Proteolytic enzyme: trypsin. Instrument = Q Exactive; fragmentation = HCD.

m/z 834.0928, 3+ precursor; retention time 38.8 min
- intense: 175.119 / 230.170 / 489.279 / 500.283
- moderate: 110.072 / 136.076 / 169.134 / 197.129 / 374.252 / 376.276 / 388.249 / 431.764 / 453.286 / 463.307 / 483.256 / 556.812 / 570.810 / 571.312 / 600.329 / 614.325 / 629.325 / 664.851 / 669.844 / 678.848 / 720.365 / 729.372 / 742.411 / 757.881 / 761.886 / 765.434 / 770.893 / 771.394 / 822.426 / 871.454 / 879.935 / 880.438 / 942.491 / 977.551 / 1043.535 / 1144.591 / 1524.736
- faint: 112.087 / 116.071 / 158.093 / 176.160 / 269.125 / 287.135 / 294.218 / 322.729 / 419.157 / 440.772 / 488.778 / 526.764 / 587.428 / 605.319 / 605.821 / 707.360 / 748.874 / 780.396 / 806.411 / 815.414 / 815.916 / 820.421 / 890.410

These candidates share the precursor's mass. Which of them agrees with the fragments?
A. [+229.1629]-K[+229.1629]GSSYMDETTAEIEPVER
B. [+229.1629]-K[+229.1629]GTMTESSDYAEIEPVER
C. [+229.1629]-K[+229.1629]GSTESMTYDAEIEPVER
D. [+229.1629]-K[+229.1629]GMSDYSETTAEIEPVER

[+229.1629]-K[+229.1629]GMSDYSETTAEIEPVER, listed as D.

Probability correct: 0.99
Peaks accounted for:
mz,ion
112.087,R-NH3 immonium
136.076,Y immonium
158.093,y1-NH3
169.134,int(PV-CO)
175.119,y1
197.129,int(PV)
230.170,cleaved tag
287.135,y2-NH3
294.218,b1²⁺
322.729,b2²⁺
388.249,b3²⁺
431.764,b4²⁺
483.256,y4-NH3
489.279,b5²⁺
500.283,y4
570.810,b6²⁺
571.312,b6²⁺ M+1
587.428,b1
605.319,b7-H2O²⁺
605.821,b7-H2O²⁺ M+1
614.325,b7²⁺
629.325,y5
669.844,b8-H2O²⁺
678.848,b8²⁺
720.365,b9-H2O²⁺
729.372,b9²⁺
742.411,y6
770.893,b10-H2O²⁺
771.394,b10-H2O²⁺ M+1
806.411,b11-H2O²⁺
815.414,b11²⁺
815.916,b11²⁺ M+1
871.454,y7
879.935,b12²⁺
880.438,b12²⁺ M+1
942.491,y8
977.551,b5
1043.535,y9
1144.591,y10